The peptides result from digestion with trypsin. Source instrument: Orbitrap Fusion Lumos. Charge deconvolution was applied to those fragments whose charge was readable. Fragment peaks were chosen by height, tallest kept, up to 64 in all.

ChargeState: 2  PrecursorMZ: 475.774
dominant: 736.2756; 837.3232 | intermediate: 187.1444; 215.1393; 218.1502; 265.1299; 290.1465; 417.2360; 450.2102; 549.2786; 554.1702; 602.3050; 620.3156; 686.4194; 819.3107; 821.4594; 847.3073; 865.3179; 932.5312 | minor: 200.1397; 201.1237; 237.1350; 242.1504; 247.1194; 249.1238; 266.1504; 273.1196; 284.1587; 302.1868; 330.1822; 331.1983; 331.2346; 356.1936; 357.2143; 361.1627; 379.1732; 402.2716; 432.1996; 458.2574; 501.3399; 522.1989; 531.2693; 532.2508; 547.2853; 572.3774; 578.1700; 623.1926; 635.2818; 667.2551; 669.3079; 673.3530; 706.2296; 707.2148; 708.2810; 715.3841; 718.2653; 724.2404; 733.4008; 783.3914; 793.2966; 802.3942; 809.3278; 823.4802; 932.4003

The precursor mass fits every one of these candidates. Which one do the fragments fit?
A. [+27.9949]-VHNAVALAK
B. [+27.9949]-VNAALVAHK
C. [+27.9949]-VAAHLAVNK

[+27.9949]-VHNAVALAK, candidate A. The matched b and y ions number 13 for A, 1 for B and 1 for C.

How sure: 90%
Explained peaks: 200.14 [y2-H2O] | 201.12 [y2-NH3] | 218.15 [y2] | 237.14 [a2] | 242.15 [int. AVA] | 247.12 [b2-H2O] | 265.13 [b2] | 331.23 [y3] | 356.19 [int. NAVA] | 361.16 [b3-H2O] | 379.17 [b3] | 402.27 [y4] | 432.20 [b4-H2O] | 450.21 [b4] | 501.34 [y5] | 531.27 [b5-H2O] | 532.25 [b5-NH3] | 549.28 [b5] | 572.38 [y6] | 602.31 [b6-H2O] | 620.32 [b6] | 686.42 [y7] | 715.38 [b7-H2O] | 733.40 [b7] | 823.48 [y8]